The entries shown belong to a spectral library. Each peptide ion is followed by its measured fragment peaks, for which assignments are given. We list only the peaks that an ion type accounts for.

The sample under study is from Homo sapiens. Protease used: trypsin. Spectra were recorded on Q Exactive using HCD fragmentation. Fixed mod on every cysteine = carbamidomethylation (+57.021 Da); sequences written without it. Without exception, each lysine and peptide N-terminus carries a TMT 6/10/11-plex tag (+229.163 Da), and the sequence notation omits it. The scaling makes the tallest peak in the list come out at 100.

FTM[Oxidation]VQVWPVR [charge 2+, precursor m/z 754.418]
120.081	12	immonium F
158.093	5	y1-NH3
159.092	16	immonium W
175.119	33	y1
230.170	70	cleaved tag
349.244	16	a1
354.214	18	y3-NH3
371.240	12	y3
377.239	16	b1
450.292	6	a2
478.286	8	b2
540.294	9	y4-NH3
557.320	7	y4
561.325	10	b3-CH4SO
625.321	5	b3
656.388	3	y5
660.393	9	b4-CH4SO
722.419	100	p-CH4SO 2+
724.391	4	b4
784.447	5	y6
788.451	25	b5-CH4SO
852.449	8	b5
883.517	6	y7
887.520	20	b6-CH4SO
951.519	5	b6
966.554	9	y8-CH4SO
1067.601	16	y9-CH4SO
1073.603	8	b7-CH4SO
Match confidence: very strong

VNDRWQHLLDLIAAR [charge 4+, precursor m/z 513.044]
158.092	23	y1-NH3
159.091	6	immonium W
175.119	56	y1
229.130	13	y2-NH3
230.170	35	cleaved tag
246.156	8	y2
300.167	16	y3-NH3
301.244	7	a1
317.193	47	y3
329.239	11	b1
342.202	17	int(LLD)
357.708	18	b4 2+
430.278	38	y4
450.749	10	b5 2+
502.938	6	b10 3+
503.273	8	b10 3+ isotope
514.777	83	b6 2+
543.362	58	y5
558.309	24	b3
574.794	10	b7-NH3 2+
583.307	100	b7 2+
639.847	14	b8 2+
658.389	44	y6
697.383	7	b4-NH3
753.904	31	b10 2+
771.472	27	y7
1011.517	8	b6-NH3
1028.548	15	b6
Match confidence: very strong

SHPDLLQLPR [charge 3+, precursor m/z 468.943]
158.092	7	y1-NH3
175.119	23	y1
185.092	18	int(PD-CO)
213.087	56	int(PD)
227.634	9	b2 2+
230.170	33	cleaved tag
242.150	10	int(LQ)
255.145	38	y2-NH3
272.171	24	y2
289.207	13	a1
317.202	55	b1
326.171	14	int(PDL)
333.674	100	b4 2+
342.202	4	int(DLL)
355.234	6	int(LLQ)
368.229	5	y3-NH3
385.256	14	y3
390.215	9	b5 2+
426.266	42	a2
436.250	15	b2-H2O
454.261	77	b2
495.304	9	y4-H2O
496.286	8	y4-NH3
513.314	32	y4
626.398	38	y5
666.339	18	b4
739.482	36	y6
779.424	4	b5
854.508	30	y7
Match confidence: very strong